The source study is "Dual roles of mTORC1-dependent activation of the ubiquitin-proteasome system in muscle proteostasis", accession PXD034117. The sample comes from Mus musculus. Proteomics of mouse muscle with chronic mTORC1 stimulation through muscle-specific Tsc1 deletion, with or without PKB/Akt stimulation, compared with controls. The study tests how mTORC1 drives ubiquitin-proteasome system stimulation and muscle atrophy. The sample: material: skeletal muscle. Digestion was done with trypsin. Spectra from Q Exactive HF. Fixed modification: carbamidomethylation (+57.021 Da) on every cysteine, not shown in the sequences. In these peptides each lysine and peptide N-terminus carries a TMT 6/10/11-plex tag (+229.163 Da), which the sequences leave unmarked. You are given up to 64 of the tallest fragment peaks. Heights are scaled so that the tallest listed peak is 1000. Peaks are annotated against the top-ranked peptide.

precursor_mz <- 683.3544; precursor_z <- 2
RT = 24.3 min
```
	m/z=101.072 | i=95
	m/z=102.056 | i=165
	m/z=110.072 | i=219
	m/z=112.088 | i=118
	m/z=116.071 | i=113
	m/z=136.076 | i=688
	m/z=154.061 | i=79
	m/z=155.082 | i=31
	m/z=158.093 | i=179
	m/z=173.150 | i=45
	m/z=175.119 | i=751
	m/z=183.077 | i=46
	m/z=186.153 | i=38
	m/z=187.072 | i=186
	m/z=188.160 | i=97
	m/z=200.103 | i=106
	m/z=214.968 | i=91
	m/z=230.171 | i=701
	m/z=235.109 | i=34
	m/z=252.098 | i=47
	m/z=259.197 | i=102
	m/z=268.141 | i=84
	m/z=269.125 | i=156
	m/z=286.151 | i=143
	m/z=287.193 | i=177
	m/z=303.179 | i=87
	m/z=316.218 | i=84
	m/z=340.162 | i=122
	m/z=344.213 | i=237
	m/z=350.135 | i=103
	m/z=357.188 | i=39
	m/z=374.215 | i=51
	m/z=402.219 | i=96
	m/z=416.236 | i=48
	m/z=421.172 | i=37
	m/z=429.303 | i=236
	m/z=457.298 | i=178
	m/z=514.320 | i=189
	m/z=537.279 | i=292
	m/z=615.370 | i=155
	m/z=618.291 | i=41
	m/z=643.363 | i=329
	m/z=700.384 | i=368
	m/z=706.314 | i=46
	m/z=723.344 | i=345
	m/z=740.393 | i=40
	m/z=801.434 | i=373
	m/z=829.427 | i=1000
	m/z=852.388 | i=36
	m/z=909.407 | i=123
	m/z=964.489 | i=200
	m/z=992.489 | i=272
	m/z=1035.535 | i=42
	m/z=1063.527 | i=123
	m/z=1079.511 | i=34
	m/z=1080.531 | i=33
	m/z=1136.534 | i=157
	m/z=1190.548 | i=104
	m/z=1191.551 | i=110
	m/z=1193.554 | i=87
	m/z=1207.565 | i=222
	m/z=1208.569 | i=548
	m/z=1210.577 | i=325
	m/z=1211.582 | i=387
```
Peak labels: y1 +R at 175.12 | y2 +Q at 303.18 | y3 +A at 374.22 | y4 +Y at 537.28 | y6 +GE at 723.34 | y7 +E at 852.39 | y8 +G at 909.41 | y10 +GL at 1079.51 | b1 +G at 287.19 | b2 +G at 344.21 | b3 +L at 457.30 | b4 +G at 514.32 | b5 +E at 643.36 | b6 +G at 700.38 | b7 +E at 829.43 | b8 +Y at 992.49 | b9 +A at 1063.53 | y1-NH3 at 158.09 | y2-NH3 at 286.15 | y3-NH3 at 357.19 | y6-NH3 at 706.31 | a1 at 259.20 | a2 at 316.22 | a3 at 429.30 | a5 at 615.37 | a7 at 801.43 | a9 at 1035.54 | internal GE at 187.07 | internal AQ at 200.10 | internal YA at 235.11 | internal GEY at 350.14 | internal GEYA at 421.17 | imm(Q) at 101.07 | imm(E) at 102.06 | imm(R-NH3) at 112.09 | imm(Y) at 136.08 | tag ion at 230.17
Assignment: GGLGEGEYAQR, very strong
PTMs: only the fixed ones; Formula: C55[13C]4H93N16[15N]O20; Calculated monoisotopic mass: 1364.6887 Da; Matched intensity: 70%; Backbone bonds with an ion: 10 of 10; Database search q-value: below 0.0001; Protein match: Striated muscle-specific serine/threonine-protein kinase (Speg, Q62407); Order not shown by the fragments: none